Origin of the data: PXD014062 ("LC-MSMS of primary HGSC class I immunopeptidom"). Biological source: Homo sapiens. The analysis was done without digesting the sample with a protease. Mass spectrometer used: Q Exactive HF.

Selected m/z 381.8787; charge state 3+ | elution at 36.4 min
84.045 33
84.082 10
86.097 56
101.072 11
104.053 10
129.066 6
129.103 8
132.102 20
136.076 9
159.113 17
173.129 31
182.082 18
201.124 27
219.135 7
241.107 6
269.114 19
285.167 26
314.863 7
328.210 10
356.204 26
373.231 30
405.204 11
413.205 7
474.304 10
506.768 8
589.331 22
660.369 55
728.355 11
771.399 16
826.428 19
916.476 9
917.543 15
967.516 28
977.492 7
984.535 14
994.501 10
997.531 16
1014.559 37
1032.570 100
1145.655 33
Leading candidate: RQAQADRVSL
Reliability: 0.99
Explained intensity: 44%
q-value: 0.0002
From protein: HLA class I histocompatibility antigen, C alpha chain (HLA-C, P10321)
Protein positions: 93-102
Order not fixed by the main ion series: R1-Q2
Labelled peaks:
84.045 33 imm(Q-NH3)
84.082 10 none
86.097 56 imm(L/I)
101.072 11 imm(Q)
104.053 10 none
129.066 6 none
129.103 8 none
132.102 20 y1
136.076 9 none
159.113 17 none
173.129 31 none
182.082 18 none
201.124 27 y2-H2O
219.135 7 y2
241.107 6 none
269.114 19 none
285.167 26 b2
314.863 7 none
328.210 10 a3
356.204 26 b3
373.231 30 none
405.204 11 b7-NH3++
413.205 7 none
474.304 10 y4
506.768 8 b9++
589.331 22 y5
660.369 55 y6
728.355 11 none
771.399 16 y7-NH3
826.428 19 b7
916.476 9 none
917.543 15 none
967.516 28 none
977.492 7 none
984.535 14 none
994.501 10 none
997.531 16 none
1014.559 37 none
1032.570 100 none
1145.655 33 none